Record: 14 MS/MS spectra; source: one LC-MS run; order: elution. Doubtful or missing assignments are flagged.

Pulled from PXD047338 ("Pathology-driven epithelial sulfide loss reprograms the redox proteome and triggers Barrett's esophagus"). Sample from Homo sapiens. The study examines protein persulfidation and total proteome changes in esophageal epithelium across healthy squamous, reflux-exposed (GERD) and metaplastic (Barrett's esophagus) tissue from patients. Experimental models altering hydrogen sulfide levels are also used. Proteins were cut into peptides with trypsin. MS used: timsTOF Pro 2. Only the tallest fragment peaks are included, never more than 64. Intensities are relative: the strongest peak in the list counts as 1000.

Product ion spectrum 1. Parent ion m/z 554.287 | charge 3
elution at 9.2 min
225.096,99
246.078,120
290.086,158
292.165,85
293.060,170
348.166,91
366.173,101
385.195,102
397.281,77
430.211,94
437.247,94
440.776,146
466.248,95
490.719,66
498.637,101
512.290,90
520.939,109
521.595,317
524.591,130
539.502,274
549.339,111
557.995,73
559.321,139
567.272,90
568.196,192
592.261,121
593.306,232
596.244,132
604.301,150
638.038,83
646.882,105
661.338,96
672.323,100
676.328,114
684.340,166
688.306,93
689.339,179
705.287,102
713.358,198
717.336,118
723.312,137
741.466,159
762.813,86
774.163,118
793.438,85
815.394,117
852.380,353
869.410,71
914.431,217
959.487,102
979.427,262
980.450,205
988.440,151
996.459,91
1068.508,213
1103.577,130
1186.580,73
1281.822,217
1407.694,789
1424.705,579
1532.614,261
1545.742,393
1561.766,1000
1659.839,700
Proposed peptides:
1. VHLDKAQQNN[Deamidated]VEHK [30%]
2. VHLDKAQQN[Deamidated]NVEHK [15%]
Localization is not certain.
Peak annotations (top candidate):
225.096,99 (?)
246.078,120 (?)
290.086,158 (?)
292.165,85 (?)
293.060,170 (?)
348.166,91 (?)
366.173,101 (?)
385.195,102 (?)
397.281,77 (?)
430.211,94 (?)
437.247,94 (?)
440.776,146 (?)
466.248,95 (?)
490.719,66 (y8-NH3(2+))
498.637,101 (?)
512.290,90 (?)
520.939,109 (?)
521.595,317 (?)
524.591,130 (?)
539.502,274 (?)
549.339,111 (?)
557.995,73 (?)
559.321,139 (?)
567.272,90 (?)
568.196,192 (?)
592.261,121 (?)
593.306,232 (?)
596.244,132 (?)
604.301,150 (?)
638.038,83 (?)
646.882,105 (?)
661.338,96 (?)
672.323,100 (?)
676.328,114 (?)
684.340,166 (?)
688.306,93 (?)
689.339,179 (b12(2+))
705.287,102 (?)
713.358,198 (?)
717.336,118 (?)
723.312,137 (?)
741.466,159 (?)
762.813,86 (?)
774.163,118 (?)
793.438,85 (?)
815.394,117 (?)
852.380,353 (y7-NH3)
869.410,71 (y7)
914.431,217 (?)
959.487,102 (?)
979.427,262 (?)
980.450,205 (y8-NH3)
988.440,151 (?)
996.459,91 (?)
1068.508,213 (y9)
1103.577,130 (?)
1186.580,73 (?)
1281.822,217 (?)
1407.694,789 (y12-NH3)
1424.705,579 (y12)
1532.614,261 (?)
1545.742,393 (?)
1561.766,1000 (y13)
1659.839,700 (?)

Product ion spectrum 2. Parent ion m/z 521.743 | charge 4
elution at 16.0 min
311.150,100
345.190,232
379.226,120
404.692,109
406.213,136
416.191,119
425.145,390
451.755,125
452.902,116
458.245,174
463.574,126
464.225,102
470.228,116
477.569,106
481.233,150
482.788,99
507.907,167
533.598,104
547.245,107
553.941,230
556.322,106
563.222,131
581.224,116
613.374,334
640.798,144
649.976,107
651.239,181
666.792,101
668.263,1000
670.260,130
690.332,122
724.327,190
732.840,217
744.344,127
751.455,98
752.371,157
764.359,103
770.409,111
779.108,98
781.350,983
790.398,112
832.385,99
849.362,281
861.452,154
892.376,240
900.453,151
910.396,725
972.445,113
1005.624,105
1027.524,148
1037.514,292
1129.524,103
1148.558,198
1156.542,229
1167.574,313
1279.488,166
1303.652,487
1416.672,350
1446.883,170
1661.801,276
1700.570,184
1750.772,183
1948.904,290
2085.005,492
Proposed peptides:
1. HGDDLRNTKHEISEM[Dioxidation]NR [90%]
Calculated monoisotopic mass: 2082.9501 Da; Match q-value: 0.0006; Order not shown by the fragments: H1-D4, L5-R6, T8-K9, E14-R17
Peak annotations:
311.150,100 (?)
345.190,232 (?)
379.226,120 (?)
404.692,109 (b7(2+))
406.213,136 (?)
416.191,119 (?)
425.145,390 (b4)
451.755,125 (?)
452.902,116 (?)
458.245,174 (?)
463.574,126 (?)
464.225,102 (y11(3+))
470.228,116 (?)
477.569,106 (?)
481.233,150 (?)
482.788,99 (?)
507.907,167 (?)
533.598,104 (?)
547.245,107 (?)
553.941,230 (y13(3+))
556.322,106 (?)
563.222,131 (y4-H2O)
581.224,116 (y4)
613.374,334 (?)
640.798,144 (?)
649.976,107 (?)
651.239,181 (y5-NH3)
666.792,101 (?)
668.263,1000 (y5)
670.260,130 (?)
690.332,122 (?)
724.327,190 (?)
732.840,217 (?)
744.344,127 (?)
751.455,98 (?)
752.371,157 (b13(2+))
764.359,103 (?)
770.409,111 (?)
779.108,98 (?)
781.350,983 (y6)
790.398,112 (?)
832.385,99 (?)
849.362,281 (?)
861.452,154 (?)
892.376,240 (b8-NH3)
900.453,151 (?)
910.396,725 (y7)
972.445,113 (?)
1005.624,105 (?)
1027.524,148 (?)
1037.514,292 (b9)
1129.524,103 (?)
1148.558,198 (?)
1156.542,229 (b10-H2O)
1167.574,313 (?)
1279.488,166 (?)
1303.652,487 (?)
1416.672,350 (b12)
1446.883,170 (?)
1661.801,276 (?)
1700.570,184 (?)
1750.772,183 (?)
1948.904,290 (?)
2085.005,492 (?)

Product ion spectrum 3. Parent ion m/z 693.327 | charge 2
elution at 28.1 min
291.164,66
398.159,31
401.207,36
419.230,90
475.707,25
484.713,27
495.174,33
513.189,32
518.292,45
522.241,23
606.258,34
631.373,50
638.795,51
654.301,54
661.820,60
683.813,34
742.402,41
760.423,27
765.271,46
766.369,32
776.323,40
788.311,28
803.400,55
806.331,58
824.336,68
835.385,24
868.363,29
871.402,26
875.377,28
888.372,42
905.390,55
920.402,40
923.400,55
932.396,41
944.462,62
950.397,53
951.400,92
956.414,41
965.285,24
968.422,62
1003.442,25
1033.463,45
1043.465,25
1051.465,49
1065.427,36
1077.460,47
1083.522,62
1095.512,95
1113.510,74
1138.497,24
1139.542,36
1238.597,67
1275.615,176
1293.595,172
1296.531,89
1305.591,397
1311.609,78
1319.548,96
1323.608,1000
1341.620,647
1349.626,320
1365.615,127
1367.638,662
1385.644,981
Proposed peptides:
1. EVATNSELVQSGK with an aluminium ion in place of three protons (+23.958 Da); the site is not settled [40%]
Peak annotations:
291.164,66 (y3)
398.159,31 (?)
401.207,36 (b4)
419.230,90 (y4)
475.707,25 (?)
484.713,27 (y9-NH3(2+))
495.174,33 (?)
513.189,32 (?)
518.292,45 (y5)
522.241,23 (?)
606.258,34 (?)
631.373,50 (y6)
638.795,51 (?)
654.301,54 (?)
661.820,60 (?)
683.813,34 (?)
742.402,41 (?)
760.423,27 (?)
765.271,46 (?)
766.369,32 (y7-H2O)
776.323,40 (?)
788.311,28 (?)
803.400,55 (?)
806.331,58 (?)
824.336,68 (?)
835.385,24 (?)
868.363,29 (b8)
871.402,26 (y8)
875.377,28 (?)
888.372,42 (?)
905.390,55 (?)
920.402,40 (?)
923.400,55 (?)
932.396,41 (?)
944.462,62 (?)
950.397,53 (b9-NH3)
951.400,92 (?)
956.414,41 (?)
965.285,24 (?)
968.422,62 (y9-NH3)
1003.442,25 (?)
1033.463,45 (?)
1043.465,25 (?)
1051.465,49 (?)
1065.427,36 (?)
1077.460,47 (b10-H2O)
1083.522,62 (?)
1095.512,95 (?)
1113.510,74 (?)
1138.497,24 (?)
1139.542,36 (y11-H2O)
1238.597,67 (y12-H2O)
1275.615,176 (?)
1293.595,172 (?)
1296.531,89 (?)
1305.591,397 (?)
1311.609,78 (?)
1319.548,96 (?)
1323.608,1000 (?)
1341.620,647 (?)
1349.626,320 (?)
1365.615,127 (?)
1367.638,662 (?)
1385.644,981 (p)

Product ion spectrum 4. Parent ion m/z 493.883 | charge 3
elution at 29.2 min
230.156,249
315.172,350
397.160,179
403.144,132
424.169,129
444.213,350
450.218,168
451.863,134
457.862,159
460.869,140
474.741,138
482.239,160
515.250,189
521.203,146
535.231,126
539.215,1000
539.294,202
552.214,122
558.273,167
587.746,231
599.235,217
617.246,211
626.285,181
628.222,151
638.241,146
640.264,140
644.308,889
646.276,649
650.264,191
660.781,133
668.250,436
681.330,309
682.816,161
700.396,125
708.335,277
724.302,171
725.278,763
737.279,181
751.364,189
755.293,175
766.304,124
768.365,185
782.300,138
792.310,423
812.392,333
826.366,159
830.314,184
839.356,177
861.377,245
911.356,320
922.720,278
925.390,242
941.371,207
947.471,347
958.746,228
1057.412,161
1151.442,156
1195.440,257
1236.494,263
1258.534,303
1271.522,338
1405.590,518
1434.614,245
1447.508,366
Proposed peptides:
1. SRAEAESWYQTK, carrying an aluminium ion in place of three protons (+23.958 Da) at an undetermined site [90%]
Peak annotations:
230.156,249 (?)
315.172,350 (b3)
397.160,179 (?)
403.144,132 (?)
424.169,129 (?)
444.213,350 (b4)
450.218,168 (?)
451.863,134 (?)
457.862,159 (?)
460.869,140 (?)
474.741,138 (?)
482.239,160 (?)
515.250,189 (b5)
521.203,146 (?)
535.231,126 (?)
539.215,1000 (?)
539.294,202 (?)
552.214,122 (?)
558.273,167 (?)
587.746,231 (?)
599.235,217 (?)
617.246,211 (?)
626.285,181 (?)
628.222,151 (?)
638.241,146 (?)
640.264,140 (?)
644.308,889 (?)
646.276,649 (?)
650.264,191 (?)
660.781,133 (?)
668.250,436 (b6)
681.330,309 (?)
682.816,161 (?)
700.396,125 (?)
708.335,277 (y5-NH3)
724.302,171 (?)
725.278,763 (?)
737.279,181 (b7-H2O)
751.364,189 (?)
755.293,175 (b7)
766.304,124 (?)
768.365,185 (?)
782.300,138 (?)
792.310,423 (?)
812.392,333 (y6)
826.366,159 (?)
830.314,184 (?)
839.356,177 (?)
861.377,245 (?)
911.356,320 (?)
922.720,278 (?)
925.390,242 (?)
941.371,207 (b8)
947.471,347 (?)
958.746,228 (?)
1057.412,161 (?)
1151.442,156 (?)
1195.440,257 (?)
1236.494,263 (y10)
1258.534,303 (?)
1271.522,338 (?)
1405.590,518 (?)
1434.614,245 (?)
1447.508,366 (?)

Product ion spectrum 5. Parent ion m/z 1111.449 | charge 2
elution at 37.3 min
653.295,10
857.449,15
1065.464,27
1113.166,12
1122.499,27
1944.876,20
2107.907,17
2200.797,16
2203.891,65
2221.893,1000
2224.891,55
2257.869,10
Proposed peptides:
1. NM[Dioxidation]GGPYGGGNYGPGGSGGSGGYGGR [35%]
Peak annotations:
653.295,10 (y7)
857.449,15 (?)
1065.464,27 (y13)
1113.166,12 (?)
1122.499,27 (y14)
1944.876,20 (?)
2107.907,17 (?)
2200.797,16 (?)
2203.891,65 (?)
2221.893,1000 (p)
2224.891,55 (?)
2257.869,10 (?)

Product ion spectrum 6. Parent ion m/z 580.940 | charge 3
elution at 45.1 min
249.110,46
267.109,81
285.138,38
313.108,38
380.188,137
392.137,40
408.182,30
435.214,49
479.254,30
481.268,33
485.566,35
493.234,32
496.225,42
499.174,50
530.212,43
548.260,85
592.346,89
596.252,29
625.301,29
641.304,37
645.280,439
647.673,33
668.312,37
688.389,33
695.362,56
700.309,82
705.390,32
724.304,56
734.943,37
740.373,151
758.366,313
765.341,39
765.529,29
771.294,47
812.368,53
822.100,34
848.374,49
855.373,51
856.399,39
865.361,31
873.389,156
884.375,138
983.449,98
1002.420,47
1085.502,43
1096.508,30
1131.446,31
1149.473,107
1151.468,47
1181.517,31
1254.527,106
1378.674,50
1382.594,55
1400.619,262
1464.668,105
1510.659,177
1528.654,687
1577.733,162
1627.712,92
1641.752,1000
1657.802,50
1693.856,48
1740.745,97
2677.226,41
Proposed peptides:
1. VIEHIM[Oxidation]EDLD[Dehydrated]TNADK [80%]
Peak annotations:
249.110,46 (?)
267.109,81 (internal-EH)
285.138,38 (?)
313.108,38 (?)
380.188,137 (?)
392.137,40 (?)
408.182,30 (?)
435.214,49 (?)
479.254,30 (b4)
481.268,33 (?)
485.566,35 (?)
493.234,32 (?)
496.225,42 (?)
499.174,50 (?)
530.212,43 (?)
548.260,85 (y5)
592.346,89 (b5)
596.252,29 (?)
625.301,29 (?)
641.304,37 (?)
645.280,439 (y6)
647.673,33 (?)
668.312,37 (y12-CH4SO(2+))
688.389,33 (?)
695.362,56 (?)
700.309,82 (y12(2+))
705.390,32 (?)
724.304,56 (?)
734.943,37 (?)
740.373,151 (?)
758.366,313 (y7)
765.341,39 (?)
765.529,29 (?)
771.294,47 (?)
812.368,53 (y14-H2O(2+))
822.100,34 (?)
848.374,49 (?)
855.373,51 (y8-H2O)
856.399,39 (?)
865.361,31 (?)
873.389,156 (y8)
884.375,138 (?)
983.449,98 (b8)
1002.420,47 (y9)
1085.502,43 (?)
1096.508,30 (?)
1131.446,31 (y10-H2O)
1149.473,107 (y10)
1151.468,47 (?)
1181.517,31 (?)
1254.527,106 (?)
1378.674,50 (?)
1382.594,55 (y12-NH3)
1400.619,262 (?)
1464.668,105 (?)
1510.659,177 (y13-H2O)
1528.654,687 (y13)
1577.733,162 (y14-CH4SO)
1627.712,92 (?)
1641.752,1000 (y14)
1657.802,50 (?)
1693.856,48 (?)
1740.745,97 (?)
2677.226,41 (?)

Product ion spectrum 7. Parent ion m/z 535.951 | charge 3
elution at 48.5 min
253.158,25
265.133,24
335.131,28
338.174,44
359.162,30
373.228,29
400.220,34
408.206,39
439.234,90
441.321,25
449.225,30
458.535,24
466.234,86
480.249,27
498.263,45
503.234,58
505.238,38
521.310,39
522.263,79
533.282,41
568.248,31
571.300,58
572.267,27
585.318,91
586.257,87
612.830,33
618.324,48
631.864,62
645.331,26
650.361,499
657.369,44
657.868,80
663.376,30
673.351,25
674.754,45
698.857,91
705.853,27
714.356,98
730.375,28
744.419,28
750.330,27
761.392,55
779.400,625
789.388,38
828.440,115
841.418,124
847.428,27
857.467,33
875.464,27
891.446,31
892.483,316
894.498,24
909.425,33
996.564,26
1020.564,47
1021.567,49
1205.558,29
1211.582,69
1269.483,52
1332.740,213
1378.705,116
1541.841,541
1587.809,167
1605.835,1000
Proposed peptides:
1. QVAGT[Dehydrated]M[Oxidation]KLELAQYR [75%]
Peak annotations:
253.158,25 (?)
265.133,24 (?)
335.131,28 (?)
338.174,44 (y2)
359.162,30 (?)
373.228,29 (?)
400.220,34 (?)
408.206,39 (?)
439.234,90 (b5)
441.321,25 (?)
449.225,30 (?)
458.535,24 (?)
466.234,86 (y3)
480.249,27 (?)
498.263,45 (?)
503.234,58 (?)
505.238,38 (?)
521.310,39 (?)
522.263,79 (b6-CH4SO)
533.282,41 (?)
568.248,31 (b6-H2O)
571.300,58 (?)
572.267,27 (?)
585.318,91 (?)
586.257,87 (b6)
612.830,33 (?)
618.324,48 (?)
631.864,62 (?)
645.331,26 (y11-H2O(2+))
650.361,499 (y5)
657.369,44 (?)
657.868,80 (?)
663.376,30 (?)
673.351,25 (?)
674.754,45 (?)
698.857,91 (?)
705.853,27 (?)
714.356,98 (b7)
730.375,28 (y13-H2O(2+))
744.419,28 (?)
750.330,27 (?)
761.392,55 (y6-H2O)
779.400,625 (y6)
789.388,38 (?)
828.440,115 (?)
841.418,124 (?)
847.428,27 (?)
857.467,33 (?)
875.464,27 (y7-NH3)
891.446,31 (?)
892.483,316 (y7)
894.498,24 (?)
909.425,33 (?)
996.564,26 (?)
1020.564,47 (y8)
1021.567,49 (y8 iso1)
1205.558,29 (?)
1211.582,69 (?)
1269.483,52 (?)
1332.740,213 (?)
1378.705,116 (y12)
1541.841,541 (?)
1587.809,167 (?)
1605.835,1000 (p)

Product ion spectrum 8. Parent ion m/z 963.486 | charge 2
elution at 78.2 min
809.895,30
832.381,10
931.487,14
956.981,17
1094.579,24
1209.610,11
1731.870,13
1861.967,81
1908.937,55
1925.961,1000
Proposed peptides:
1. ITM[Oxidation]QNLN[Deamidated]DRLASYLEK [55%]
Peak annotations:
809.895,30 (?)
832.381,10 (b7)
931.487,14 (p-CH4SO(2+))
956.981,17 (?)
1094.579,24 (y9)
1209.610,11 (y10)
1731.870,13 (?)
1861.967,81 (?)
1908.937,55 (?)
1925.961,1000 (p)

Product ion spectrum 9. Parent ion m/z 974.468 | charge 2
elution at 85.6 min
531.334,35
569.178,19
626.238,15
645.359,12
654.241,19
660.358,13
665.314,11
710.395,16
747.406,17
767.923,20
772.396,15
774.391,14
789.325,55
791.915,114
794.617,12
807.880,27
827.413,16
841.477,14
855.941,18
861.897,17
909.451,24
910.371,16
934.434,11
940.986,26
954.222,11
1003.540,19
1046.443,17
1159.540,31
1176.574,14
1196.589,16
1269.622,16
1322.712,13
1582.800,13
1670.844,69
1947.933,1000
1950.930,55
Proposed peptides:
1. DYSPYYK[Formyl]TIEELRDK [75%]
Peak annotations:
531.334,35 (y4)
569.178,19 (?)
626.238,15 (b5)
645.359,12 (?)
654.241,19 (?)
660.358,13 (y5)
665.314,11 (?)
710.395,16 (?)
747.406,17 (?)
767.923,20 (?)
772.396,15 (y6-NH3)
774.391,14 (?)
789.325,55 (?)
791.915,114 (y12(2+))
794.617,12 (?)
807.880,27 (?)
827.413,16 (?)
841.477,14 (?)
855.941,18 (?)
861.897,17 (?)
909.451,24 (?)
910.371,16 (?)
934.434,11 (?)
940.986,26 (?)
954.222,11 (?)
1003.540,19 (y8)
1046.443,17 (b8)
1159.540,31 (b9)
1176.574,14 (?)
1196.589,16 (?)
1269.622,16 (?)
1322.712,13 (y10)
1582.800,13 (y12)
1670.844,69 (?)
1947.933,1000 (p)
1950.930,55 (?)

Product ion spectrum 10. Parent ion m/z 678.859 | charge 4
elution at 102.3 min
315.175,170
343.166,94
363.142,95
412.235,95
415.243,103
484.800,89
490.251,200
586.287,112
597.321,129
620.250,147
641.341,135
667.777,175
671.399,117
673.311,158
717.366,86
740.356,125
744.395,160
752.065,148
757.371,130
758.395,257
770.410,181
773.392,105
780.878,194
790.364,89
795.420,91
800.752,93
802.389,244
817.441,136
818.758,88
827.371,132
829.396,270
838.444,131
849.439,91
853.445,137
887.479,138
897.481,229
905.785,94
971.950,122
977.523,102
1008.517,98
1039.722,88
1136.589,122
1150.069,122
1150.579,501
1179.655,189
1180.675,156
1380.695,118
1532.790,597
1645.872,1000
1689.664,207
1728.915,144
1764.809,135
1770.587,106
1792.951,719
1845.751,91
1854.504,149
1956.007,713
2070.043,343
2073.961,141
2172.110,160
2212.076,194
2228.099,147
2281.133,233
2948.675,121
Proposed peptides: not identified

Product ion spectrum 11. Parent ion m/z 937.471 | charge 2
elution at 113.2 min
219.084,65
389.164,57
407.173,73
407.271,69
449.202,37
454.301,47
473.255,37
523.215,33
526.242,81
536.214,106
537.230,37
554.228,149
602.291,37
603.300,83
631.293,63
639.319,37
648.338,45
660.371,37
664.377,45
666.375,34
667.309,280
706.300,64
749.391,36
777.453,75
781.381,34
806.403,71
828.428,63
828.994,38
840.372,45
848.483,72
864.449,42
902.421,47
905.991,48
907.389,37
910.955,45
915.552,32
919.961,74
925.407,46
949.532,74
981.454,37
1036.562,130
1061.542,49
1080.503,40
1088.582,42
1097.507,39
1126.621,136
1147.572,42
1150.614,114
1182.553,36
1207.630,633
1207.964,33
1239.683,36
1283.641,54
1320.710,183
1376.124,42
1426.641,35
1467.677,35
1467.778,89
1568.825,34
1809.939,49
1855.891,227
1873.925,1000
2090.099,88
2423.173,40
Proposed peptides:
1. MSSTFIGNSTAIQELFK [65%]
2. M[Oxidation]ASTFIGNSTAIQELFK [20%]
More than one peptide fits the precursor and some of the fragments.
Peak annotations (top candidate):
219.084,65 (b2)
389.164,57 (?)
407.173,73 (?)
407.271,69 (y3)
449.202,37 (?)
454.301,47 (?)
473.255,37 (?)
523.215,33 (?)
526.242,81 (?)
536.214,106 (b5-H2O)
537.230,37 (?)
554.228,149 (b5)
602.291,37 (?)
603.300,83 (?)
631.293,63 (?)
639.319,37 (a6)
648.338,45 (?)
660.371,37 (?)
664.377,45 (y5)
666.375,34 (?)
667.309,280 (b6)
706.300,64 (?)
749.391,36 (?)
777.453,75 (y6)
781.381,34 (?)
806.403,71 (?)
828.428,63 (y15(2+))
828.994,38 (?)
840.372,45 (?)
848.483,72 (y7)
864.449,42 (?)
902.421,47 (?)
905.991,48 (?)
907.389,37 (b9-H2O)
910.955,45 (?)
915.552,32 (?)
919.961,74 (?)
925.407,46 (b9)
949.532,74 (y8)
981.454,37 (?)
1036.562,130 (y9)
1061.542,49 (?)
1080.503,40 (?)
1088.582,42 (?)
1097.507,39 (b11)
1126.621,136 (?)
1147.572,42 (?)
1150.614,114 (y10)
1182.553,36 (?)
1207.630,633 (y11)
1207.964,33 (?)
1239.683,36 (?)
1283.641,54 (?)
1320.710,183 (y12)
1376.124,42 (?)
1426.641,35 (?)
1467.677,35 (b14)
1467.778,89 (y13)
1568.825,34 (y14)
1809.939,49 (?)
1855.891,227 (?)
1873.925,1000 (p)
2090.099,88 (?)
2423.173,40 (?)

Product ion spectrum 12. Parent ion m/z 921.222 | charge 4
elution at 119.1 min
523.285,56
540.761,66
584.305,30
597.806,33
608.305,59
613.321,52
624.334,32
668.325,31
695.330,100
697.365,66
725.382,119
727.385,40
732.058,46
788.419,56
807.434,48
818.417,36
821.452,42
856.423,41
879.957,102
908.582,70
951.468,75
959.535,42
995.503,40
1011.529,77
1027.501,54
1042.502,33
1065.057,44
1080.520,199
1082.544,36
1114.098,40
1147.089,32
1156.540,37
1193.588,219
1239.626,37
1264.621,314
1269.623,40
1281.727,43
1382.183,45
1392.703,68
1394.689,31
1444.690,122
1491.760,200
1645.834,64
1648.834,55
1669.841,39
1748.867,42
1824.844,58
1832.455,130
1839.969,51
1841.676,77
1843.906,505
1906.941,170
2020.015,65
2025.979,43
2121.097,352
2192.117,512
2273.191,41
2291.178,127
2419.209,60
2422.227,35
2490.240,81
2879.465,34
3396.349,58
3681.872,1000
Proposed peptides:
1. QSKPVTTPEEIAQVAT[Dehydrated]ISANGDKEIGNIISDAM[Oxidation]KK [40%]
Peak annotations:
523.285,56 (b5-NH3)
540.761,66 (b10-NH3(2+))
584.305,30 (?)
597.806,33 (?)
608.305,59 (y5)
613.321,52 (?)
624.334,32 (b6-NH3)
668.325,31 (?)
695.330,100 (y6)
697.365,66 (?)
725.382,119 (y21(3+))
727.385,40 (?)
732.058,46 (?)
788.419,56 (?)
807.434,48 (?)
818.417,36 (?)
821.452,42 (b8-H2O)
856.423,41 (?)
879.957,102 (b17-NH3(2+))
908.582,70 (?)
951.468,75 (b9-NH3)
959.535,42 (?)
995.503,40 (?)
1011.529,77 (?)
1027.501,54 (?)
1042.502,33 (?)
1065.057,44 (?)
1080.520,199 (b10-NH3)
1082.544,36 (?)
1114.098,40 (?)
1147.089,32 (?)
1156.540,37 (?)
1193.588,219 (b11-NH3)
1239.626,37 (?)
1264.621,314 (b12-NH3)
1269.623,40 (?)
1281.727,43 (?)
1382.183,45 (?)
1392.703,68 (b13-NH3)
1394.689,31 (?)
1444.690,122 (?)
1491.760,200 (b14-NH3)
1645.834,64 (b16-NH3)
1648.834,55 (?)
1669.841,39 (y32(2+))
1748.867,42 (y16)
1824.844,58 (?)
1832.455,130 (?)
1839.969,51 (?)
1841.676,77 (?)
1843.906,505 (?)
1906.941,170 (y18)
2020.015,65 (y19)
2025.979,43 (?)
2121.097,352 (?)
2192.117,512 (?)
2273.191,41 (y22)
2291.178,127 (?)
2419.209,60 (?)
2422.227,35 (?)
2490.240,81 (?)
2879.465,34 (?)
3396.349,58 (?)
3681.872,1000 (p)

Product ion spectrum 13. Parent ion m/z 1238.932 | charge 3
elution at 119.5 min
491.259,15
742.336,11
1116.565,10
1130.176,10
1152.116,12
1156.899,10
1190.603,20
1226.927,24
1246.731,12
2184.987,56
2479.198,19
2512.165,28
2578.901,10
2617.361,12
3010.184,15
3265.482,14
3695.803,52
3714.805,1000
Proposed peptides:
1. FTQAGSEVSALLGRIPSAVGYQPTLATDM[Dioxidation]GTMQER [20%]
2. FTQAGSEVSALLGRIPSAVGYQPTLATDMGTM[Dioxidation]QER [15%]
Localization is not certain.
Peak annotations (top candidate):
491.259,15 (?)
742.336,11 (?)
1116.565,10 (?)
1130.176,10 (?)
1152.116,12 (?)
1156.899,10 (?)
1190.603,20 (?)
1226.927,24 (?)
1246.731,12 (?)
2184.987,56 (y20)
2479.198,19 (?)
2512.165,28 (?)
2578.901,10 (?)
2617.361,12 (?)
3010.184,15 (?)
3265.482,14 (?)
3695.803,52 (?)
3714.805,1000 (p)

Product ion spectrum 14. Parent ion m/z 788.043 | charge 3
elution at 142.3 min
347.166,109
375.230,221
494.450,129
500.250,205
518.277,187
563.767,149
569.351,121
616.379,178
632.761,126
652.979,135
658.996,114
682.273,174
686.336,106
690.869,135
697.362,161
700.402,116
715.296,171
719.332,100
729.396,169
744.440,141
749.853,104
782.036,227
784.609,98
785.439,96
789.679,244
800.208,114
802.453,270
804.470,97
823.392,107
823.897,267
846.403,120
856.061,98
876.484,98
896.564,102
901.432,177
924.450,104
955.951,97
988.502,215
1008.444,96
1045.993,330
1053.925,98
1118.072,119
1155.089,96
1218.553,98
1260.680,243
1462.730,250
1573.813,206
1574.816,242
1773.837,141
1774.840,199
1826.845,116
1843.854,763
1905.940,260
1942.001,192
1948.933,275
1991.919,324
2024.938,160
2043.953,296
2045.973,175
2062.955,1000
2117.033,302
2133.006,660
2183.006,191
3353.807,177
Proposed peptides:
1. EVAAFAQFGSDLDAATQQLLSR with an aluminium ion in place of three protons (+23.958 Da) (unlocalised) [40%]
Peak annotations:
347.166,109 (?)
375.230,221 (y3)
494.450,129 (?)
500.250,205 (b5-H2O)
518.277,187 (?)
563.767,149 (y10(2+))
569.351,121 (?)
616.379,178 (y5)
632.761,126 (?)
652.979,135 (?)
658.996,114 (?)
682.273,174 (?)
686.336,106 (?)
690.869,135 (?)
697.362,161 (?)
700.402,116 (?)
715.296,171 (?)
719.332,100 (?)
729.396,169 (?)
744.440,141 (y6)
749.853,104 (y14(2+))
782.036,227 (p-H2O(3+))
784.609,98 (?)
785.439,96 (?)
789.679,244 (?)
800.208,114 (?)
802.453,270 (?)
804.470,97 (?)
823.392,107 (y15(2+))
823.897,267 (?)
846.403,120 (b8-H2O)
856.061,98 (?)
876.484,98 (?)
896.564,102 (?)
901.432,177 (?)
924.450,104 (?)
955.951,97 (?)
988.502,215 (?)
1008.444,96 (?)
1045.993,330 (?)
1053.925,98 (?)
1118.072,119 (?)
1155.089,96 (?)
1218.553,98 (b12-H2O)
1260.680,243 (?)
1462.730,250 (?)
1573.813,206 (?)
1574.816,242 (?)
1773.837,141 (y16)
1774.840,199 (y16 iso1)
1826.845,116 (y17-H2O)
1843.854,763 (?)
1905.940,260 (?)
1942.001,192 (?)
1948.933,275 (?)
1991.919,324 (y18)
2024.938,160 (?)
2043.953,296 (?)
2045.973,175 (y19-NH3)
2062.955,1000 (y19)
2117.033,302 (?)
2133.006,660 (?)
2183.006,191 (?)
3353.807,177 (?)